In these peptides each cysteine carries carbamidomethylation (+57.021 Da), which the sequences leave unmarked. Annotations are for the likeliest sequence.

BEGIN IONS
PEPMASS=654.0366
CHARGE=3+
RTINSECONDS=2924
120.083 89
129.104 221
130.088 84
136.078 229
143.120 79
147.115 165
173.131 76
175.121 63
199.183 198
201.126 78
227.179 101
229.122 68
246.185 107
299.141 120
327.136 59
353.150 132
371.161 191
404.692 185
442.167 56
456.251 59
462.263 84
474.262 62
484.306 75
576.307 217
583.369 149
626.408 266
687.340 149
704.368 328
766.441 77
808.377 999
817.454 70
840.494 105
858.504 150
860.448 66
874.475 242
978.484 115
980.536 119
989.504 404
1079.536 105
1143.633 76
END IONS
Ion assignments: 147.115 -> y(1)+ | 246.185 -> y(2)+ | 462.263 -> y(4)+ | 576.307 -> y(5)+ | 704.368 -> y(6)+ | 817.454 -> y(7)+ | 874.475 -> y(8)+ | 989.504 -> y(9)+ | 227.179 -> b(2)+ | 858.504 -> b(8)+ | 1143.633 -> b(11)+ | 129.104 -> y(1)-H2O+ | 130.088 -> y(1)-NH3+ | 687.340 -> y(6)-NH3+ | 840.494 -> b(8)-H2O+ | 199.183 -> a(2)+
Sequence: ILKDLTSSIDGLQNSEVK
Confidence: 99%
Molecular formula: C84H146N22O31
Calculated monoisotopic mass: 1959.0524 Da
Bond coverage: 10 of 17
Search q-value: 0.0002
Neutral mass: 1959.088 Da

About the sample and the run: Conditions of this sample: material: bacterial cells; medium: meat simulation medium; time: exponential growth phase. Protease: trypsin. MS/MS on Q Exactive HF-X, fragmentation by HCD.